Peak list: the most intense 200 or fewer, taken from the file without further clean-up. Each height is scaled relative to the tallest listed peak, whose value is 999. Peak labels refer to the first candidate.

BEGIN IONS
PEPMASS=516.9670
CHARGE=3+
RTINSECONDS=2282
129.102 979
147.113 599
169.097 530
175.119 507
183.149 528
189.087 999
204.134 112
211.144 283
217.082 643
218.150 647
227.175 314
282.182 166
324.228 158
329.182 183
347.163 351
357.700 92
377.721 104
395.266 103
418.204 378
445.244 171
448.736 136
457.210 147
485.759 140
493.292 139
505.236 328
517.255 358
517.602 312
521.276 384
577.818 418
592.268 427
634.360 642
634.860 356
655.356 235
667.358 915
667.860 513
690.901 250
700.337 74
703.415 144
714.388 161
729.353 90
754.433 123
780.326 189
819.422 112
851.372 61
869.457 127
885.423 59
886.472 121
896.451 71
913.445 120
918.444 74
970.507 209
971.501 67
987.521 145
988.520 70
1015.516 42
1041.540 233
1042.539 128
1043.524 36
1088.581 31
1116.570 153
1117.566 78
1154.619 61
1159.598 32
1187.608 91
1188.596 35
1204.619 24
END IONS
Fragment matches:
129.10,y1-H2O
634.36,y11^2+
147.11,y1
183.15,a2
577.82,y10^2+
634.86,y11^2+ isotope
211.14,b2
282.18,b3
886.47,y8-H2O
395.27,b4
1154.62,y10
Best candidate: LPALHIAARKDDTK
Estimated confidence: 70%
Not ruled out: LPALIHAARKDDTK, 20%
Two adjacent residues could be the other way round.

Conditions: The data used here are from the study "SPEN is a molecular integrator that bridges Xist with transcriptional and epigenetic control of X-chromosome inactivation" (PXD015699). The origin of the sample is Mus musculus. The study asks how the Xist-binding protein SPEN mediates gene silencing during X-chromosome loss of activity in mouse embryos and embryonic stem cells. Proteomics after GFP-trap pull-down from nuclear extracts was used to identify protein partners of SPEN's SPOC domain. The sample: material: nuclear extract; extract: GFP-trap immunoprecipitate. Cleaved with trypsin. Fragmentation by HCD; spectra measured on Q Exactive HF-X.